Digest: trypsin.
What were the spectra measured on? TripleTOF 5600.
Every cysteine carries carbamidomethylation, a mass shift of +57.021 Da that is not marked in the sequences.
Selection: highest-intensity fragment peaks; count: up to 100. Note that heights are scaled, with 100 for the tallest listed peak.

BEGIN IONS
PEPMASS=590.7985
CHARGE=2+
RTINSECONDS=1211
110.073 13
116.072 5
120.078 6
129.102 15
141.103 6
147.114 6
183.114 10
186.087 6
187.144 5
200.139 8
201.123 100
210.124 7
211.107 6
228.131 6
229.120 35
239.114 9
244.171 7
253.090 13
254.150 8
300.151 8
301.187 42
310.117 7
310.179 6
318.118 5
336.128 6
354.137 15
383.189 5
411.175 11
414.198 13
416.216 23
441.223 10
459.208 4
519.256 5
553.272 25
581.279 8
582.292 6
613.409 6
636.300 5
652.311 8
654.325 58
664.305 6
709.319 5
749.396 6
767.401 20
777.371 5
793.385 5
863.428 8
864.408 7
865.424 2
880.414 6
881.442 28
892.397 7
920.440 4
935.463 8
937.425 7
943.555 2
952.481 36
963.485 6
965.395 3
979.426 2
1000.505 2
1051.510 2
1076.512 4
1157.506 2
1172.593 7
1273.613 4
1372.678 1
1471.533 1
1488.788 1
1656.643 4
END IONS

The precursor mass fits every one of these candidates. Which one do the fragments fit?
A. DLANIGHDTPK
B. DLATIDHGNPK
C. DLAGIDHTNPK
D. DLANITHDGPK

D
Totals of matched b and y ions: 10 for A, 7 for B, 7 for C and 14 for D.

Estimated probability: 0.99
Peak assignments: 147.114 y1 | 301.187 y3 | 416.216 y4 | 553.272 y5 | 654.325 y6 | 767.401 y7 | 881.442 y8 | 441.223 y8^2 | 952.481 y9 | 229.120 b2 | 300.151 b3 | 414.198 b4 | 880.414 b8 | 937.425 b9 | 129.102 y1-H2O | 636.300 y6-H2O | 749.396 y7-H2O | 863.428 y8-H2O | 864.408 y8-NH3 | 935.463 y9-NH3 | 211.107 b2-H2O | 201.123 a2 | 582.292 p-NH3^2 | 186.087 internal AN | 239.114 internal TH | 110.073 immonium H